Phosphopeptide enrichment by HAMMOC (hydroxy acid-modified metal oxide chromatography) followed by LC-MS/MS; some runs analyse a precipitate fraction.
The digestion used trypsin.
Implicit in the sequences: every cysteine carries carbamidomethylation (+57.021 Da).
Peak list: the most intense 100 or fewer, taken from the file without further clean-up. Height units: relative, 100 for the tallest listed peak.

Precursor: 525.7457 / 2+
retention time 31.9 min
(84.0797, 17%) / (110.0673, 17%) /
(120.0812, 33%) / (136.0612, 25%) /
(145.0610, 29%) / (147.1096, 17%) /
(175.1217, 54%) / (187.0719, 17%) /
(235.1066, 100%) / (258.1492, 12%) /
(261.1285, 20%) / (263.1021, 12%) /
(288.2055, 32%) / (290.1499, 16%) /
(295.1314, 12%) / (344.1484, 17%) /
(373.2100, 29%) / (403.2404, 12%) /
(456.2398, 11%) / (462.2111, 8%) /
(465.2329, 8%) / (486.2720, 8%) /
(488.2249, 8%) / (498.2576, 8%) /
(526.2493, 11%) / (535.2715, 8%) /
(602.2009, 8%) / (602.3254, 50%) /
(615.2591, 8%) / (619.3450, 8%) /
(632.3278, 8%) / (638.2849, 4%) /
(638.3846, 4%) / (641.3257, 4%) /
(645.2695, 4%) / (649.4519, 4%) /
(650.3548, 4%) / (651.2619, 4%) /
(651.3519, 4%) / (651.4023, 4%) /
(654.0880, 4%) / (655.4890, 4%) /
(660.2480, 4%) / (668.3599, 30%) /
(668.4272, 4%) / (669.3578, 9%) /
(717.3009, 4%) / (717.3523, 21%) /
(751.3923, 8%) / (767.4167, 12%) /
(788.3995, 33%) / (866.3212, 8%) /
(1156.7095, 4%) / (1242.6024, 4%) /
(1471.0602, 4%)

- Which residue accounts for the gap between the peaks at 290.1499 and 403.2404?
  Subtraction gives 113.0905, which matches the residue mass of leucine or isoleucine (L/I) (113.0841).

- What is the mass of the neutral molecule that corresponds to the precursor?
  Take the m/z, subtract 1.00728, multiply what remains by 2, and you get 1049.477 Da.

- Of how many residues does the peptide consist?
  Length: 9 residues.

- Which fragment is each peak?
  120.0812: imm. F | 175.1217: y1 | 187.0719: int(AD) | 235.1066: a2 | 263.1021: b2 | 290.1499: y2 | 403.2404: y3 | 602.3254: y5 | 717.3523: y6 | 788.3995: y7

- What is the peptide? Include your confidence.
  DFADAQLDR, probability 98%

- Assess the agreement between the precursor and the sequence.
  Theory gives m/z 525.7462; the error is then -0.9 ppm.